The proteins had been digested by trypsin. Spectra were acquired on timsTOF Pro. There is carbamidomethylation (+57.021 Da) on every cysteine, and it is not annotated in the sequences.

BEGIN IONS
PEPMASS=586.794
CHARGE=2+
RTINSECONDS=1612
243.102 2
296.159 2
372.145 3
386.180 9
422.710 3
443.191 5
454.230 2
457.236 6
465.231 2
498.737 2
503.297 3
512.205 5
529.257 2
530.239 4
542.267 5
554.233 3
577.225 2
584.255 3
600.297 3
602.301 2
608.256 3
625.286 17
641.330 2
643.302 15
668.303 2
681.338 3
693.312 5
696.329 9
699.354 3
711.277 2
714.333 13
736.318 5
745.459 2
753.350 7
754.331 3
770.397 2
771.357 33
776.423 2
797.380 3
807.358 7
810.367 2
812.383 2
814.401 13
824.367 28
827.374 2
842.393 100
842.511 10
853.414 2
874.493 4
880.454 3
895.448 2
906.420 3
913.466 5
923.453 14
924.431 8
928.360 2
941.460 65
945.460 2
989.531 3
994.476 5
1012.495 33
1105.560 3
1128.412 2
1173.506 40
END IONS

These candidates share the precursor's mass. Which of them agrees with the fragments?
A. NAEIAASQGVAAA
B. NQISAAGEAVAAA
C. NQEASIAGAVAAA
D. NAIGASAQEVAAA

NQEASIAGAVAAA, listed as C.

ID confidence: 0.98
Fragment assignments:
* 842.39 = b9
* 941.46 = b10
* 1012.50 = b11
* 771.36 = b8
* 625.29 = b6-H2O
* 643.30 = b6
* 923.45 = b10-H2O
* 714.33 = b7
* 814.40 = a9
* 696.33 = b7-H2O
* 924.43 = b10-NH3
* 753.35 = b8-H2O
* 512.21 = b5-H2O
* 994.48 = b11-H2O
* 443.19 = b4
* 913.47 = a10
* 372.15 = b3
* 754.33 = b8-NH3
* 243.10 = b2